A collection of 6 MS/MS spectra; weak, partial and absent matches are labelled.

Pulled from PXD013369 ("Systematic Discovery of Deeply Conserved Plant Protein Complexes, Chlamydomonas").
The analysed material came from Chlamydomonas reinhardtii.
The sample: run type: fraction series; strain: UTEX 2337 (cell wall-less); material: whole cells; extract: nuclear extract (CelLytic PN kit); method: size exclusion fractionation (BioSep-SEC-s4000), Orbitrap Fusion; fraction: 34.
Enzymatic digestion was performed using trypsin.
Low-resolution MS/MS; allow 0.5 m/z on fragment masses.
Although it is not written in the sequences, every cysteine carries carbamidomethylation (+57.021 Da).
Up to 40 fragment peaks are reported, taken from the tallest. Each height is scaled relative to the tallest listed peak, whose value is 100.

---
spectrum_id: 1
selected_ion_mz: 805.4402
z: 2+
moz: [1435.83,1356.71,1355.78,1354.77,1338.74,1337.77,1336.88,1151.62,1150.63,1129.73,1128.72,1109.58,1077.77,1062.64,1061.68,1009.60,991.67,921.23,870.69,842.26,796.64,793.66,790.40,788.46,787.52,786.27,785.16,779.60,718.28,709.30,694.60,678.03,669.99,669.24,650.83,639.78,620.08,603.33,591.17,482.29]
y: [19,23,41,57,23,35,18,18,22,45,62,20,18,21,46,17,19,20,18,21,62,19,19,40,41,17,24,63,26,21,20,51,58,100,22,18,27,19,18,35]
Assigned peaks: 1128.72 y10, 1354.77 y12 +PE, 678.03 y12^2+, 482.29 b4, 1077.77 b10, 1336.88 b12 +QM, 1435.83 b13 +V, 603.33 y5-NH3 or b11^2+, 796.64 precursor-H2O^2+, 1129.73 y10 M+1, 1355.78 y12 M+1
Suggested sequence: VRPEGPQLISQMVR
Reliability: confident, 99%
PTMs: none
Theoretical neutral mass: 1608.8770 Da
Share of listed intensity explained: 34%
Organism: Chlamydomonas reinhardtii
Order not shown by the fragments: V1-R2, P3-E4, G5-S10, Q11-M12

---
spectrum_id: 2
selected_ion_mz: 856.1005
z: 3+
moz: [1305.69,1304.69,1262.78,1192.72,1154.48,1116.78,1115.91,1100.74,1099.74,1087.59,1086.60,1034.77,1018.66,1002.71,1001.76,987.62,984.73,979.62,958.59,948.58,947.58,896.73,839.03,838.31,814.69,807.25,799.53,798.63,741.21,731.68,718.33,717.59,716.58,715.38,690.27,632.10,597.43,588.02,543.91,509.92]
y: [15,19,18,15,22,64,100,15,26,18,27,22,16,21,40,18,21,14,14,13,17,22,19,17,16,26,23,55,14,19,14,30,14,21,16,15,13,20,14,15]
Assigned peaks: 984.73 y9, 1099.74 y10 +D, 1262.78 y11 +Y, 632.10 y11^2+, 741.21 y13^2+ +FA, 715.38 b7, 987.62 b10 +SGQ, 1086.60 b11 +V, 1304.69 b13 +FA, 1154.48 b22^2+, 1087.59 b11 M+1, 1100.74 y10 M+1, 1305.69 b13 M+1
Suggested sequence: TAQGEEVSGQVFAYDQPSSLLVLK
Reliability: fairly confident, 90%
PTMs: none
Theoretical neutral mass: 2565.2962 Da
Share of listed intensity explained: 27%
Organism: Chlamydomonas reinhardtii
Order not shown by the fragments: T1-V7, S8-Q10, F12-A13, Q16-V22, L23-K24

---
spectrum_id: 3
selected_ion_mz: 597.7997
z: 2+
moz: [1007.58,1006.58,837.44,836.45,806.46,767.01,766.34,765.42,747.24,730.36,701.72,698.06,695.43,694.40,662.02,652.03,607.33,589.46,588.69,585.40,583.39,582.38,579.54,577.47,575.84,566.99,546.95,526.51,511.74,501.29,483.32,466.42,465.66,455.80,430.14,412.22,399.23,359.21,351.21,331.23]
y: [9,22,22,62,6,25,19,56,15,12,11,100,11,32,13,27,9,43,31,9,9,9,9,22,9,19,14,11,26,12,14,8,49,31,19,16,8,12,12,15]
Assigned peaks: 351.21 y3 +FGK, 694.40 y6 +VED, 765.42 y7 +A, 836.45 y8 +A, 1006.58 y10 +GL, 359.21 b4, 430.14 b5 +A, 501.29 b6 +A, 412.22 b5-H2O, 483.32 b6-H2O, 582.38 b7-H2O, 331.23 a4, 588.69 precursor-H2O^2+, 695.43 y6 M+1, 766.34 y7 M+1, 837.44 y8 M+1, 1007.58 y10 M+1
Suggested sequence: TSGLAAVEDFGK
Reliability: confident, 99%
PTMs: none
Theoretical neutral mass: 1193.5928 Da
Share of listed intensity explained: 43%
Organism: Chlamydomonas reinhardtii
Order not shown by the fragments: T1-S2, G3-L4, V7-D9, F10-K12

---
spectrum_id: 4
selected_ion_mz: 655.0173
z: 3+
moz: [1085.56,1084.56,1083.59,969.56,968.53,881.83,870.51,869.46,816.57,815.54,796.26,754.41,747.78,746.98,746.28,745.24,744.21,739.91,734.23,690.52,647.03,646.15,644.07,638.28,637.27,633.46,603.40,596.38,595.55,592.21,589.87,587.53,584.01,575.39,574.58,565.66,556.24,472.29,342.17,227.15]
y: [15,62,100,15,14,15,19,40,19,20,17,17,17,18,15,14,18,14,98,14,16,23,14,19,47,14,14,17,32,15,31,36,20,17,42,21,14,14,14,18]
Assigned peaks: 472.29 y4, 754.41 y14^2+, 881.83 y17^2+ +PSA, 584.01 b12^2+, 633.46 b13^2+ +V, 746.28 b15^2+ +IL, 796.26 b16^2+ +V, 227.15 y2-NH3
Suggested sequence: NSPSAGPNNDIVVILVEPK
Reliability: tentative, 60%

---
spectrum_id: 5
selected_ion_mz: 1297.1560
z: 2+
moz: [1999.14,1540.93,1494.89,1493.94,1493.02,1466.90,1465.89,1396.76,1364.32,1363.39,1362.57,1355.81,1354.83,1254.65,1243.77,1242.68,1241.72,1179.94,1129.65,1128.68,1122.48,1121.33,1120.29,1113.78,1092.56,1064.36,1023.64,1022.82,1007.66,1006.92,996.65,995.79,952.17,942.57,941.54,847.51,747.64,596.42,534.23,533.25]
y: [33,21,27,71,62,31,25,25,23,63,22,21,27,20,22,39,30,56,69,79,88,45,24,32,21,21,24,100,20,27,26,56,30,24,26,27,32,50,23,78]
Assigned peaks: 596.42 y5, 1128.68 y10, 1241.72 y11 +I, 1354.83 y12 +L, 1006.92 y18^2+, 1465.89 b14, 1129.65 y10 M+1, 1355.81 y12 M+1
Suggested sequence: VLVVGNPCNTNALIAM[+15.9949]ENAPNIPR
Reliability: tentative, 60%

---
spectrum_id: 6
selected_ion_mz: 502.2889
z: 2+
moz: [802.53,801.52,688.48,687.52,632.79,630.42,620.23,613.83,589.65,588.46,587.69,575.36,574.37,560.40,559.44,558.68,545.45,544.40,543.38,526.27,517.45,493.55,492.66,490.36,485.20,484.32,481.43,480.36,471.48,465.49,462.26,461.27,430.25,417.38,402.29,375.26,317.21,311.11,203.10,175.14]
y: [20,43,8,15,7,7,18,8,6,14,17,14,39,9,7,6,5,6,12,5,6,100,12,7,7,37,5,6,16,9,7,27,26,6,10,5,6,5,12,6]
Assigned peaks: 461.27 y4, 574.37 y5 +L, 687.52 y6 +I, 801.52 y7 +N, 203.10 b2 +TT, 317.21 b3 +N, 430.25 b4 +I, 543.38 b5 +L, 630.42 b6 +S, 526.27 b5-NH3, 175.14 a2, 402.29 a4, 493.55 precursor-H2O^2+, 462.26 y4 M+1, 575.36 y5 M+1, 688.48 y6 M+1, 802.53 y7 M+1
Suggested sequence: TTNILSINK
Reliability: confident, 99%
PTMs: none
Theoretical neutral mass: 1002.5710 Da
Share of listed intensity explained: 61%
Organism: Chlamydomonas reinhardtii
Order not shown by the fragments: I7-K9